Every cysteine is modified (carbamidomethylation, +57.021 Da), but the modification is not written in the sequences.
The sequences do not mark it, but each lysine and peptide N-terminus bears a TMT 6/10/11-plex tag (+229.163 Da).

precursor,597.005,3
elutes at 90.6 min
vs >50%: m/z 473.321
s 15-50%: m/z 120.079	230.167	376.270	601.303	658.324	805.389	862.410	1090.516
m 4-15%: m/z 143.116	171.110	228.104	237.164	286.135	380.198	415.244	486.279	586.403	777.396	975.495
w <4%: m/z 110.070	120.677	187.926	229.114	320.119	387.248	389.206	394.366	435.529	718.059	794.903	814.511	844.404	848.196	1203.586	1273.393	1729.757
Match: GQADGFGLDILPK (0.99)
PTMs: only the fixed ones; Molecular formula: C76[13C]8H135N17[15N]2O23; Theoretical neutral mass: 1788.0187 Da; Backbone bonds with an ion: 11 of 12; Protein match: Formin-2 (Fmn2, Q9JL04); Protein positions: 1365-1377; Order not fixed by the main ion series: G1-Q2
Assigned peaks:
376.270: y1
473.321: y2
237.164: y2^2+
586.403: y3
814.511: y5
415.244: b2
486.279: b3
601.303: b4
658.324: b5
805.389: b6
862.410: b7
975.495: b8
1090.516: b9
844.404: b7-H2O
387.248: a2
777.396: a6
143.116: internal GL-CO
171.110: internal GL
229.114: internal LD
286.135: internal GLD
320.119: internal DGF
120.079: immonium F
230.167: whole tag

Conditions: Species of origin: Mus musculus. The proteins were cleaved with trypsin. Mass spectrometer Orbitrap Exploris 240, fragmentation HCD.